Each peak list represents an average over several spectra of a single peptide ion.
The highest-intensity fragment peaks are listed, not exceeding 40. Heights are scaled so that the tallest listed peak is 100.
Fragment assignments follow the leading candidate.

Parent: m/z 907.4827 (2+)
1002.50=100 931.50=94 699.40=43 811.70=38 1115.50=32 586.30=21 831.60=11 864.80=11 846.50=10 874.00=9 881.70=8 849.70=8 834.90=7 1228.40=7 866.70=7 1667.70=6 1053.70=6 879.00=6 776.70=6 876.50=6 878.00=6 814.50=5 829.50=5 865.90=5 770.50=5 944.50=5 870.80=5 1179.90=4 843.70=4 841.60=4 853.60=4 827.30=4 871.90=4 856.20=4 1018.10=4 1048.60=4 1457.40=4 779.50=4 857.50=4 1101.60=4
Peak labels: y9 931.50 | y10 1002.50 | y11 1115.50 | b5 586.30 | b6 699.40 | b16 1667.70
Rank 1: Q(pyro)FVEVIIAPSASEEALK - 0.90
Modifications: cyclisation to pyroglutamate on Q1
Molecular formula: C83H132N18O27
Theoretical neutral mass: 1812.9509 Da
Protein match: Bifunctional purine biosynthesis protein PurH (purH, P15639)
Protein positions: 338-354
Protein's organism: Escherichia coli

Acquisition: Sampled organism(s): Escherichia coli. The data were collected using CID fragmentation. Fragment tolerance: 0.5 m/z.